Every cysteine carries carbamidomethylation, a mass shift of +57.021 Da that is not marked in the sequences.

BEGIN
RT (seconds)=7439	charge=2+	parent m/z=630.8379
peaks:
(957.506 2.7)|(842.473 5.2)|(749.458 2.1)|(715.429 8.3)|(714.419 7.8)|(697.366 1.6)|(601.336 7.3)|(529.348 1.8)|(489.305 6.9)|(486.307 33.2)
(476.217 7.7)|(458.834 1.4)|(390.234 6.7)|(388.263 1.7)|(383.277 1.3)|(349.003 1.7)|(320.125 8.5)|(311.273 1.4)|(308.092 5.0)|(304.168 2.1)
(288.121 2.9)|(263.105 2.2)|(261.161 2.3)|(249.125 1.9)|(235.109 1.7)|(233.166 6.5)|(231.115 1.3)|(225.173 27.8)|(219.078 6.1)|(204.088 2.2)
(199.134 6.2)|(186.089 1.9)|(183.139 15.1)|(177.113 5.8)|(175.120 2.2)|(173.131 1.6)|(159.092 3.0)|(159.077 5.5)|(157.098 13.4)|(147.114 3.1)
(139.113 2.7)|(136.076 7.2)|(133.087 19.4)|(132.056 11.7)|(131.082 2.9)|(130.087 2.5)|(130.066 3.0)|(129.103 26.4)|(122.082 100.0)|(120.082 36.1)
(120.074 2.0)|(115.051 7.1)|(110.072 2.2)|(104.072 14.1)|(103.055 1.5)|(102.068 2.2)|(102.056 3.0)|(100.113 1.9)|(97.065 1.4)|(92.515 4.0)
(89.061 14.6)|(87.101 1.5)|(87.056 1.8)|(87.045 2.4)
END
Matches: {"[Carbamyl]-LFDGALDPLTR": "fairly high"}
PTMs: carbamylation on the N-terminus
Precursor error: +8.1 ppm
Matched intensity: 31%
Bond coverage: 8 of 10
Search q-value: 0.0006
Peak annotations:
- Imm-F, 120.08
- y4+, 486.31
- a1+, 129.10
- b1+, 157.10
- int. FDG, 320.13
- y6+, 714.42
- b4+, 476.22
- y5+, 601.34
- y8+, 842.47
- y9+, 957.51
- y1+, 175.12
- b2+, 304.17

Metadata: The study's record names Ixodes scapularis and Oryctolagus cuniculus. The study identifies proteins forming the inner core layer of Ixodes scapularis attachment cement, aiming to find targets whose disruption would prevent tick feeding. Cement was isolated by laser-capture microdissection from cryosections of rabbit skin biopsies at sites where adult female ticks had been attached for 6 h or 24 h, and proteins were identified by LC-MS/MS, with unfed tick mouthparts used for comparison. The sample: extract: urea protein extract, trypsin digest. Digestion of the proteins employed trypsin. Mass spectrometer: Q Exactive HF.